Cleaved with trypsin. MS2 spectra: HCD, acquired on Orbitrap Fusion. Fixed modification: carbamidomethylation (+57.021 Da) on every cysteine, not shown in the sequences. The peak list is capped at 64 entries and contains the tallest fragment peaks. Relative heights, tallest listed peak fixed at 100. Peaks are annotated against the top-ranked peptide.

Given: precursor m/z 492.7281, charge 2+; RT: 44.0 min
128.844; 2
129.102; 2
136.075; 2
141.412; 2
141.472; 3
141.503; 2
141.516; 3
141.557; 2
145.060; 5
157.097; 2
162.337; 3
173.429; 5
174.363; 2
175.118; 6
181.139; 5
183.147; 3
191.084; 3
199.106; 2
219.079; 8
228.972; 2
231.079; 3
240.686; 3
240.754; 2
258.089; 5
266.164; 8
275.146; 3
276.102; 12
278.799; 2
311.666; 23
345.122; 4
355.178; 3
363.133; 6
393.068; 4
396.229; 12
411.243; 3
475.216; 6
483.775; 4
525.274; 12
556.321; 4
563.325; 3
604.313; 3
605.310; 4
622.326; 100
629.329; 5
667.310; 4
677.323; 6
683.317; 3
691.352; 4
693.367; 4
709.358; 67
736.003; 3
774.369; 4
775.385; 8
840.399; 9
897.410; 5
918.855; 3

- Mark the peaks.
  y1 +R[+6.0201] (181.139), y3 +QS (396.229), y4 +E (525.274), y5 +P (622.326), y5 2+ (311.666), y6 +S (709.358), y6 2+ (355.178), y7 +M (840.399), y8 +G (897.410), b2 +SG (145.060), b3 +M (276.102), b4 +S (363.133), y5-H2O (604.313), y6-H2O (691.352), b3-H2O (258.089), b4-H2O (345.122), int MS-CO (191.084), int MS (219.079)

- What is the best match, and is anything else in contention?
  SGMSPEQSR[+6.0201] 99%

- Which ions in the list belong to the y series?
  y1, y3, y4, y5, y6, y7 and y8.

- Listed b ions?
  b2, b3 and b4.

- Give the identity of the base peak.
  At m/z 622.326: y5, corresponding to the last 5 residues (PEQSR), charge 1+.